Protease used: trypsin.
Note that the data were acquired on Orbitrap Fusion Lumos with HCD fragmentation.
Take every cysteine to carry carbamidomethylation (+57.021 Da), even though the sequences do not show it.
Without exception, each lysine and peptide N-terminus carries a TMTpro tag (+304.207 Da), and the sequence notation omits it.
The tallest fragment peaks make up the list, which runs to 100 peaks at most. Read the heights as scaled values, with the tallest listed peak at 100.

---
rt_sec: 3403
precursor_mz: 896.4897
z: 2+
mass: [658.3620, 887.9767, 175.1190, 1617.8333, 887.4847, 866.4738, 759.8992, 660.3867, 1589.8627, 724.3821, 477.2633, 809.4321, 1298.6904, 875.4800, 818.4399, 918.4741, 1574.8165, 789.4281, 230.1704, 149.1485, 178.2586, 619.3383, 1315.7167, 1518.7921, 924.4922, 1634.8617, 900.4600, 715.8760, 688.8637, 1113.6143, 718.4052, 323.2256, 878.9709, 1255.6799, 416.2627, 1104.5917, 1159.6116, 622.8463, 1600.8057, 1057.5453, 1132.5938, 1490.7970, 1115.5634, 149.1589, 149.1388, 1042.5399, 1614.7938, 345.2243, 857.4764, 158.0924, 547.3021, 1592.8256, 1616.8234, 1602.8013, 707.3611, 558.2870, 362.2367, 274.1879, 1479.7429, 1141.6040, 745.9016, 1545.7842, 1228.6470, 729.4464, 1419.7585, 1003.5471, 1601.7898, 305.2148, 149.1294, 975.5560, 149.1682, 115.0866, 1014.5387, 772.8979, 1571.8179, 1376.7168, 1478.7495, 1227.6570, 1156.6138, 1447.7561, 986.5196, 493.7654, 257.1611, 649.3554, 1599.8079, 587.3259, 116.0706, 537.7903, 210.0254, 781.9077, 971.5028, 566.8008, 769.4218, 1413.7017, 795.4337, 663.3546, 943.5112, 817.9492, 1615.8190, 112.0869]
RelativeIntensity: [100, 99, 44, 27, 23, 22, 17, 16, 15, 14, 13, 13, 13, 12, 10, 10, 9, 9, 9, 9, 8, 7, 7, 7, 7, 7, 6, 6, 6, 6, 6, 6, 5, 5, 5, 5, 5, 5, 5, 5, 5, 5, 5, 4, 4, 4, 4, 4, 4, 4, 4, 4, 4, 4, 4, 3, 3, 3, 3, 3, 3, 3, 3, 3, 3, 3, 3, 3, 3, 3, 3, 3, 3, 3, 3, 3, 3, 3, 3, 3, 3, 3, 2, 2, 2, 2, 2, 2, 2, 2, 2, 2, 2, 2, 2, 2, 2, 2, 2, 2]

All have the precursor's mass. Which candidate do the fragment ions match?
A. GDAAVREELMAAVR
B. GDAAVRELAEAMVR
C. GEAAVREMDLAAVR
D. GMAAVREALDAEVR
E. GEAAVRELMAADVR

Option A: GDAAVREELMAAVR. Matched b and y fragment ions: 28 for A, 19 for B, 15 for C, 9 for D and 9 for E.

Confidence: high, 99%
Annotation: Imm-R-NH3 112.0869; y1-NH3+ 158.0924; y1+ 175.1190; y2-NH3+ 257.1611; y2+ 274.1879; intact tag 305.2148; y3+ 345.2243; b1+ 362.2367; y4+ 416.2627; b2+ 477.2633; b7-NH3++ 493.7654; y9++ 537.7903; y5+ 547.3021; b8-NH3++ 558.2870; b8++ 566.8008; y10++ 587.3259; b4+ 619.3383; y11++ 622.8463; y12-H2O++ 649.3554; y12++ 658.3620; y6+ 660.3867; b10++ 688.8637; y13-NH3++ 707.3611; y13++ 715.8760; b5+ 718.4052; b11++ 724.3821; b12++ 759.8992; y7+ 789.4281; b13++ 809.4321; b6-NH3+ 857.4764; p-H2O++ 887.4847; p-NH3++ 887.9767; y8-H2O+ 900.4600; y8+ 918.4741; a7+ 975.5560; b7-NH3+ 986.5196; b7+ 1003.5471; y9-NH3+ 1057.5453; a8+ 1104.5917; b8-NH3+ 1115.5634; b8+ 1132.5938; y10-NH3+ 1156.6138; b9-H2O+ 1227.6570; b9-NH3+ 1228.6470; y12-NH3+ 1298.6904; y12+ 1315.7167; b10+ 1376.7168; a11+ 1419.7585; b11+ 1447.7561; a12+ 1490.7970; b12+ 1518.7921